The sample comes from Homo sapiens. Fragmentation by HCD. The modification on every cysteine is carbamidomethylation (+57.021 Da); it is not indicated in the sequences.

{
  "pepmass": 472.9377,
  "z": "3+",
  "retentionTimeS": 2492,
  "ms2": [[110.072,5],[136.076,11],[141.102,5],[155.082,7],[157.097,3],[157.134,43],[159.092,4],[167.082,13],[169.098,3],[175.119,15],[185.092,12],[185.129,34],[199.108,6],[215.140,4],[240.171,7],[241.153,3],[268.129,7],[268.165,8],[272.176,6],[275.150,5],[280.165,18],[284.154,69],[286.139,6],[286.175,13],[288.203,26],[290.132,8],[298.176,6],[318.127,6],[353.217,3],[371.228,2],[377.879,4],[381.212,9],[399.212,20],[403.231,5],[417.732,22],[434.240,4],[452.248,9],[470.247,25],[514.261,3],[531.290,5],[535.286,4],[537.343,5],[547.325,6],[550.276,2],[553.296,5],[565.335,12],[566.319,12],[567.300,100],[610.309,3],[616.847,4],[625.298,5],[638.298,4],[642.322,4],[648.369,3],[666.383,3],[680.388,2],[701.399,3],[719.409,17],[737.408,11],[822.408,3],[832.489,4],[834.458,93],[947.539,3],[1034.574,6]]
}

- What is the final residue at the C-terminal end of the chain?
  R = arginine.

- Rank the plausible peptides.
  ALTPSLPGLPASHR
Assignment confidence: near certain, 99%

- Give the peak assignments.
  110.072 = immonium H, 141.102 = internal PA-CO, 155.082 = internal PG, 157.097 = internal PS-CO, 157.134 = a2, 167.082 = internal PS-H2O, 169.098 = internal PA, 175.119 = y1, 185.092 = internal PS, 185.129 = b2, 199.108 = internal TP, 215.140 = internal LT, 268.129 = internal TPS-H2O, 268.165 = b3-H2O, 275.150 = y5-H2O++, 280.165 = internal PSL-H2O, 284.154 = y5++, 286.139 = internal TPS, 286.175 = b3, 298.176 = internal PSL, 377.879 = y11+++, 399.212 = y3, 417.732 = y8++, 452.248 = b5-H2O, 470.247 = y4, 550.276 = y5-NH3, 565.335 = b6-H2O, 566.319 = y11++, 567.300 = y5, 616.847 = y12++, 719.409 = b8-H2O, 832.489 = b9-H2O, 834.458 = y8, 1034.574 = y10